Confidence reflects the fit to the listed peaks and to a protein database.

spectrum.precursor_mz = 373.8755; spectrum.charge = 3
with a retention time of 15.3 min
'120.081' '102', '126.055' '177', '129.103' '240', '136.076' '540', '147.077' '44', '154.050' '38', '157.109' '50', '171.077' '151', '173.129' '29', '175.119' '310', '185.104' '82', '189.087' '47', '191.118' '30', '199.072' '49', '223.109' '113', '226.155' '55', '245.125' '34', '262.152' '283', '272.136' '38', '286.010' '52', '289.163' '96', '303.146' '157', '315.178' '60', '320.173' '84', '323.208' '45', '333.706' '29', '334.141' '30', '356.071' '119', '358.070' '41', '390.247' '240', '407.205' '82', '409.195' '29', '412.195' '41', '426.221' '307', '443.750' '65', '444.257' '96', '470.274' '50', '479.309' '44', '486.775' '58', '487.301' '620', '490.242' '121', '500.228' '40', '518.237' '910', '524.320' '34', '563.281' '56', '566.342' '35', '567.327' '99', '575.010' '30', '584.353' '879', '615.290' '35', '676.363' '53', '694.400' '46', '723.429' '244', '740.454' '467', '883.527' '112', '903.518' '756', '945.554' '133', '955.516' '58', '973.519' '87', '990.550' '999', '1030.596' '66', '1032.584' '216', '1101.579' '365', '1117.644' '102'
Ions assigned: 175.119 (y1), 426.221 (y3), 1032.584 (y8), 945.554 (y7), 444.257 (b4), 289.163 (y2), 563.281 (y4), 676.363 (y5), 157.109 (y1-H2O), 694.400 (b6), 147.077 (a2), 272.136 (y2-NH3), 409.195 (y3-NH3)
Proposed peptides:
1) SSLRLHHNR, probability 0.90
Monoisotopic mass: 1118.6057 Da
Intensity explained: 14%
Backbone bonds with an ion: 7 of 8
Protein: Eukaryotic translation initiation factor 2-alpha kinase 1 (EIF2AK1, Q9BQI3)
Residues: 114-122
Observed mass: 1118.605 Da
Likely co-fragmented peptide: ESYRPPKSR, charge 3, m/z 373.87; its peaks: 262.152 (y2), 390.247 (y3), 487.301 (y4), 584.353 (y5), 740.454 (y6), 903.518 (y7), 990.550 (y8)

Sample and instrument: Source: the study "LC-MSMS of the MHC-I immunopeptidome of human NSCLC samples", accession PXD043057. Species: Homo sapiens. Experimental condition: material: lung tumor tissue; clinical group: non-small cell lung carcinoma; extract: MHC class I immunoprecipitation (W6/32), eluted peptides. Protease digestion: not performed. Data acquired on orbitrap.